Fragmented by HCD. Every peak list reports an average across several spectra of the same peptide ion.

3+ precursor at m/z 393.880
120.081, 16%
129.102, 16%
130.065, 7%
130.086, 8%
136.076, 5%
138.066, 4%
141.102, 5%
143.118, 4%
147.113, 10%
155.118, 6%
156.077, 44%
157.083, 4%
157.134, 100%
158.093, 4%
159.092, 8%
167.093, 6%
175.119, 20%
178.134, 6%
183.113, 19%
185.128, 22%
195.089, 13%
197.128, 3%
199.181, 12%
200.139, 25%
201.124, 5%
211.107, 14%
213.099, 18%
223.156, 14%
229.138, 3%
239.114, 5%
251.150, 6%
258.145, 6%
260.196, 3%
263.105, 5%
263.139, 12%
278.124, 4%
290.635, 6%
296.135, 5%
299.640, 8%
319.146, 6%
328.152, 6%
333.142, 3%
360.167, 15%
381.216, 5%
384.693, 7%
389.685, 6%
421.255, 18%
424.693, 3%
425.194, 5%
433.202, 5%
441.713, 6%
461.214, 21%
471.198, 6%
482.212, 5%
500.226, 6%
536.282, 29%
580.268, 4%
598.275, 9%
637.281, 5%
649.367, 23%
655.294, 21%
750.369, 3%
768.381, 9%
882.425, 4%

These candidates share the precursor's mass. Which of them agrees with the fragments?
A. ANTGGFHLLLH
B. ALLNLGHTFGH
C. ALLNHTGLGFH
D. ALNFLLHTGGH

The answer is B. Matched b and y ions stand at 1 for A, 13 for B, 7 for C and 3 for D.

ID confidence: secure
Annotation: immonium F at 120.08; y1-H2O at 138.07; y1 at 156.08; y1 isotope at 157.08; a2 at 157.13; b2 at 185.13; y2-H2O at 195.09; y2 at 213.10; int HT at 239.11; int GHT-H2O at 278.12; y5-H2O++ at 290.64; int GHT at 296.14; y5++ at 299.64; y6-H2O++ at 319.15; y6++ at 328.15; y3 at 360.17; y7++ at 384.69; y8-NH3++ at 433.20; y8++ at 441.71; y4 at 461.21; y5-H2O at 580.27; y5 at 598.28; y6-H2O at 637.28; y6 at 655.29; y7-H2O at 750.37; y7 at 768.38; y8 at 882.43